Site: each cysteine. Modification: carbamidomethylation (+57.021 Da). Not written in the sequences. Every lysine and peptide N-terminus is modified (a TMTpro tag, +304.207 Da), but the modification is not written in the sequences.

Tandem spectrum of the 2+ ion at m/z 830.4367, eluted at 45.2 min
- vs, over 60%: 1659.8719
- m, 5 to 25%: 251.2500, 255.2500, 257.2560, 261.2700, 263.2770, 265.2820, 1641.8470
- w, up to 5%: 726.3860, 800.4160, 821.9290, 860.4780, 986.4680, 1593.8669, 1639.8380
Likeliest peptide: QQLGEPGGQTGQR
Probability correct: 0.60
Neutral mass: 1658.859 Da
Fragment assignments:
mz,ion
800.4160,y8
821.9290,parent-17^2
860.4780,b5
986.4680,y10
1659.8719,parent

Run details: Sample organism: Cricetulus griseus. Sample details: run type: fraction series; strain: CHO-K1 GS; material: cells; extract: tryptic peptides, high pH reversed-phase fraction; fraction: fraction 3. The proteins underwent trypsin digestion. MS/MS acquired on timsTOF Pro.